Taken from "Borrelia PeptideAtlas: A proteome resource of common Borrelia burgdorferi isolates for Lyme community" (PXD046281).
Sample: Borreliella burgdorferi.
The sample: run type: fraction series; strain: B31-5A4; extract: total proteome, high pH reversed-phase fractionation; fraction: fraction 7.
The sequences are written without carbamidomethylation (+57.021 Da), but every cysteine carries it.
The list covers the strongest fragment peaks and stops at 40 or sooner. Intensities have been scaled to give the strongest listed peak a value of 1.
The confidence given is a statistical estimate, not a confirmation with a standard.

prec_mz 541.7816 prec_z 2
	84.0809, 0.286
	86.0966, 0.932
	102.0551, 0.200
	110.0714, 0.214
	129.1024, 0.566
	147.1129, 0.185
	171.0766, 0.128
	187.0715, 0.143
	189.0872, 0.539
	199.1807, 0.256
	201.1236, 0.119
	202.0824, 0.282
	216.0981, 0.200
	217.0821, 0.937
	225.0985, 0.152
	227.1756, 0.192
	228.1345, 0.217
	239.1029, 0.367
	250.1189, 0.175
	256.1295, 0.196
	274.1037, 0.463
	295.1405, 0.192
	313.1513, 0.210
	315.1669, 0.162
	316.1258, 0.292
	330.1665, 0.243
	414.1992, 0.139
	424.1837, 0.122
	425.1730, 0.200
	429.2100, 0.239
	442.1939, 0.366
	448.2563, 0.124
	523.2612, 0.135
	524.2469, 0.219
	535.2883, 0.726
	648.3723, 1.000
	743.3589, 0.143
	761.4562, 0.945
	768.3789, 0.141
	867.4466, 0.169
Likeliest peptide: unassigned
Measured neutral mass: 1081.549 Da